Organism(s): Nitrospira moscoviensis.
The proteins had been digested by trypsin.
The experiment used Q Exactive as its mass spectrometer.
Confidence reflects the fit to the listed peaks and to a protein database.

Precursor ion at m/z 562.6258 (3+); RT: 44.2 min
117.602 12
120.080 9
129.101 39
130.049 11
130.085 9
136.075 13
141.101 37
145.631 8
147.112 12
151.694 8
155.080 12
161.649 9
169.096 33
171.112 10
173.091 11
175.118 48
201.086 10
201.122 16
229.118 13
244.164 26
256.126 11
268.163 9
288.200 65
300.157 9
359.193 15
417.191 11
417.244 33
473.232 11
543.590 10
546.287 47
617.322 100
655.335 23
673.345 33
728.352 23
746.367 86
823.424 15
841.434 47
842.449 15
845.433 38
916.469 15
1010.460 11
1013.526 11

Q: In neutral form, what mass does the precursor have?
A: (m/z − 1.00728) × 3 = 1684.856 Da.

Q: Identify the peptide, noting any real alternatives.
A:
1) GKATDLSPAVEAEEIR | 99%

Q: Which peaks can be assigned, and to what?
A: y5 617.32; y6 746.37; y2 288.20; y1 175.12; b9 841.43; y4 546.29; y7 845.43; y3 417.24; b2-NH3 169.10; b7 673.35; b7-H2O 655.34; y6-H2O 728.35; internal LS 201.12; b9-H2O 823.42; y8 916.47; internal DL 229.12; internal AT-H2O 155.08; y9 1013.53; b5 473.23; internal SPA 256.13; internal AT 173.09; internal EA 201.09; internal AV 171.11; y5-H2O++ 300.16; internal PAV 268.16; b3-H2O++ 120.08

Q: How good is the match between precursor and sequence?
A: The m/z calculates to 562.6283, so the error is -4.5 ppm.